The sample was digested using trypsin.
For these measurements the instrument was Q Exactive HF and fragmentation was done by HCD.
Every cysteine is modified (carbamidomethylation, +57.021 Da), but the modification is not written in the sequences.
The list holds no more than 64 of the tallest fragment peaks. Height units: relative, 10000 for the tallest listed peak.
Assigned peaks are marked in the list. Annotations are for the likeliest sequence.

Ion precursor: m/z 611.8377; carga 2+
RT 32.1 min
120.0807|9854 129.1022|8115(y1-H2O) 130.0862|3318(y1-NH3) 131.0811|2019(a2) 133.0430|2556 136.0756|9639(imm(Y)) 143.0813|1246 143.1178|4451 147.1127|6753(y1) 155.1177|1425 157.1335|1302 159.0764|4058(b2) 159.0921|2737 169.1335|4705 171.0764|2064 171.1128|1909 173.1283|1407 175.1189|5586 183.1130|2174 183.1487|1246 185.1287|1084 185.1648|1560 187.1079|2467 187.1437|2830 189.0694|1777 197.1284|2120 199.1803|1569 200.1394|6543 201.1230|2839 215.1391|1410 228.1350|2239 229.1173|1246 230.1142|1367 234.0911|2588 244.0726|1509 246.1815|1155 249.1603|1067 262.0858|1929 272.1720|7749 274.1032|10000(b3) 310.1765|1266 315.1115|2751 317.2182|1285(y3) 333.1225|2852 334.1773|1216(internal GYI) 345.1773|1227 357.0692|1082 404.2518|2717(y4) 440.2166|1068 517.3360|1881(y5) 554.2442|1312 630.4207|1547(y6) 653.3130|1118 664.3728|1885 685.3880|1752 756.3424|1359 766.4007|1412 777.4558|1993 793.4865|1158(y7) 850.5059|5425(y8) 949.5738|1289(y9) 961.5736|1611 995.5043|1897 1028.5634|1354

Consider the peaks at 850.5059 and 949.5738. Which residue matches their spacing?
The gap comes to 99.0679. The residue that fits is valine (V), residue mass 99.0684.

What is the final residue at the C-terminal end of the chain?
Lysine, K.

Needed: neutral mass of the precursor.
Take the m/z, subtract 1.00728, multiply what remains by 2, and you get 1221.661 Da.

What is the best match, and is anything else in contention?
TGDVGYIISGIK 99%

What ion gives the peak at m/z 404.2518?
What appears at m/z 404.2518 is y4, namely the last 4 residues (SGIK), charge 1+.